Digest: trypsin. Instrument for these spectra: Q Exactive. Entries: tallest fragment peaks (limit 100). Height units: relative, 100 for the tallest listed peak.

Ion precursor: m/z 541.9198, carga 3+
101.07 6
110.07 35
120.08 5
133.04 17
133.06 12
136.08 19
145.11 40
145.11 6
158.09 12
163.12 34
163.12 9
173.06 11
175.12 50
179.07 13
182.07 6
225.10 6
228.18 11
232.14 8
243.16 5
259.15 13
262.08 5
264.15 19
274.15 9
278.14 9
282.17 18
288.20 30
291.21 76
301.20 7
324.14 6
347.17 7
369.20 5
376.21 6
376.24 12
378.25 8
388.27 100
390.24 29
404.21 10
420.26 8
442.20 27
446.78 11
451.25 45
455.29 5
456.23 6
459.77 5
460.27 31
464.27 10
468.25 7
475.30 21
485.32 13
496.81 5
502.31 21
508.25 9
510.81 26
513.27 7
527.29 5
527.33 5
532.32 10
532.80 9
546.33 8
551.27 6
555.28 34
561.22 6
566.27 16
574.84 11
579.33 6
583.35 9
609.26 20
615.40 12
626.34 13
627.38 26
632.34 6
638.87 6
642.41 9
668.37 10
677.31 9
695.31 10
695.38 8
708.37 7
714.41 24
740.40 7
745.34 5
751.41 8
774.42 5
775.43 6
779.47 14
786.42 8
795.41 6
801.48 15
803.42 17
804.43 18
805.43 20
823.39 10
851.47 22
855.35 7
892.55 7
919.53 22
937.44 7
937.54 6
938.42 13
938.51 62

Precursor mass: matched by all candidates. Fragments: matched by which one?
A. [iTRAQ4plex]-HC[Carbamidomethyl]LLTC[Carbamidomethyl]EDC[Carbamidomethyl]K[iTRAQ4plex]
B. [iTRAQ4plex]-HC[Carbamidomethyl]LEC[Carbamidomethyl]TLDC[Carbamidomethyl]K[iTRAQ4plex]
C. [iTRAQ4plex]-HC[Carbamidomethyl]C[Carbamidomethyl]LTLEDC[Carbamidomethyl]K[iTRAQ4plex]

The peptide is [iTRAQ4plex]-HC[Carbamidomethyl]LLTC[Carbamidomethyl]EDC[Carbamidomethyl]K[iTRAQ4plex] (A). Matched b and y fragment ions: 10 for A, 7 for B and 6 for C.

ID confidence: 99%
Peak annotations:
ion	m/z
imm. H	110.07
imm. C(cam)	133.04
cleaved tag	145.11
b(3)++	278.14
b(1)	282.17
y(1)	291.21
b(5)-H2O++	376.21
b(2)	442.20
y(2)	451.25
b(3)	555.28
y(3)	566.27
b(4)	668.37
y(4)-H2O	677.31
y(4)	695.31
b(5)-H2O	751.41
y(5)	855.35